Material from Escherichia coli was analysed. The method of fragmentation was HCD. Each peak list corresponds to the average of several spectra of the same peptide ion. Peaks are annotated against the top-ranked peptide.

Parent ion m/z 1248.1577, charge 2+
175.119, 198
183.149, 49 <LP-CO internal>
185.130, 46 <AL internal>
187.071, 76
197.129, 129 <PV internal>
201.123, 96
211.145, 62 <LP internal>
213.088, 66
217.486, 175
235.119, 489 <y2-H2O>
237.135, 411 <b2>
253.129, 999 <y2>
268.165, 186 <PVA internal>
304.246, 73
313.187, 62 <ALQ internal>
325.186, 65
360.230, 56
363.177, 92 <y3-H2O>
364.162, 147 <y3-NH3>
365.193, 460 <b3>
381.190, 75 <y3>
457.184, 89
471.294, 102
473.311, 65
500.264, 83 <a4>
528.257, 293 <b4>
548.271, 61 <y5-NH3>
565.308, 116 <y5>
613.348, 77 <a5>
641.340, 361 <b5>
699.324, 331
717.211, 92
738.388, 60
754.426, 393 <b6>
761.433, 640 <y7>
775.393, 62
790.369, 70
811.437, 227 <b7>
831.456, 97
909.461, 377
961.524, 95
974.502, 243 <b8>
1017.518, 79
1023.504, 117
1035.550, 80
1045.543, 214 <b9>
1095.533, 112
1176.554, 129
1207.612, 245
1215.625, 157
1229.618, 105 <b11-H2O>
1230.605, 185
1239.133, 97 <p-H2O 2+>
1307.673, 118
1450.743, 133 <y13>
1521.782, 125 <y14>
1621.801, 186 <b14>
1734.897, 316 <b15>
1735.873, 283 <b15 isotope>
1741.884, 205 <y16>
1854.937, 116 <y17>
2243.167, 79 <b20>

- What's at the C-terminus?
  H (histidine).

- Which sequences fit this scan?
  {"VHQYLLGYASDLNFLPVALQPH": "99%"}

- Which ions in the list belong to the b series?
  b2, b3, b4, b5, b6, b7, b8, b9, b14, b15 and b20.

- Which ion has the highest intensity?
  m/z 253.129 = y2; the last 2 residues (PH), charge 1+.

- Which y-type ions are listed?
  y2, y3, y5, y7, y13, y14, y16 and y17.